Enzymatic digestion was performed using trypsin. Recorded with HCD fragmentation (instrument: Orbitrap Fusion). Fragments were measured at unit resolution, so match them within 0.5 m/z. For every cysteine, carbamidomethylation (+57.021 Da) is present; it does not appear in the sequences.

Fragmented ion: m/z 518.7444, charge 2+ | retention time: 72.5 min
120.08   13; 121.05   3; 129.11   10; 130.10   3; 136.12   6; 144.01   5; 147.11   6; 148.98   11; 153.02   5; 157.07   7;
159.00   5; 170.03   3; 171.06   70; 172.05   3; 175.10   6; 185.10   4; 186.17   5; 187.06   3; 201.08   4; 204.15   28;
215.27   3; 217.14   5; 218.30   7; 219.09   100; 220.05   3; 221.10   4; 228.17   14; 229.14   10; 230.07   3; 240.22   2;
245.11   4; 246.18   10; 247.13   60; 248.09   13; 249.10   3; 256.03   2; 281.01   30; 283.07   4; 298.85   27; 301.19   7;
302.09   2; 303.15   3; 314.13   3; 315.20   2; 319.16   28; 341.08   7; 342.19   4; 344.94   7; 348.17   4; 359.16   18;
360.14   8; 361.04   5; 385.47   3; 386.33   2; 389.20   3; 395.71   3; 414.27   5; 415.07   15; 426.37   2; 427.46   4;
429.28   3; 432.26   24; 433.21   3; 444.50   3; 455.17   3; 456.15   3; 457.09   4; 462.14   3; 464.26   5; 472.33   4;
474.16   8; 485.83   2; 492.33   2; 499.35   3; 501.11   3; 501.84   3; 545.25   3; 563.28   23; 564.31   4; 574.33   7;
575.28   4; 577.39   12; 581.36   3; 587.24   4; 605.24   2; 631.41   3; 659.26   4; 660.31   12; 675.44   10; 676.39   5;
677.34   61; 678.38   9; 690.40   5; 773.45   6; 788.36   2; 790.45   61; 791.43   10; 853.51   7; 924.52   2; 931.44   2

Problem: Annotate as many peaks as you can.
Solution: 129.11 (y1-H2O), 147.11 (y1), 186.17 (y2-H2O), 204.15 (y2), 219.09 (a2), 247.13 (b2), 301.19 (y3-H2O), 319.16 (y3), 360.14 (b3), 414.27 (y4-H2O), 432.26 (y4), 433.21 (y4 isotope), 474.16 (b4), 545.25 (y5-H2O), 563.28 (y5), 564.31 (y5 isotope), 587.24 (b5-H2O), 605.24 (b5), 660.31 (y6-NH3), 677.34 (y6), 678.38 (y6 isotope), 790.45 (y7), 791.43 (y7 isotope)

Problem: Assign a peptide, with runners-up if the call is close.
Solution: DMLNMLDGK (0.99)

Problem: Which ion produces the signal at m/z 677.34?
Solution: The annotation at m/z 677.34 is y6, which stands for the last 6 residues (NMLDGK), charge 1+.

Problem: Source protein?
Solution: Valine--tRNA ligase (valS, A0A7Y7QVN2, Sphingomonas sanguinis), residues 294 to 302.

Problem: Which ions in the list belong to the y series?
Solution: y1, y2, y3, y4, y5, y6 and y7.

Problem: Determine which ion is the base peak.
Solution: It is a2 at m/z 219.09: the first 2 residues (DM), charge 1+, minus CO.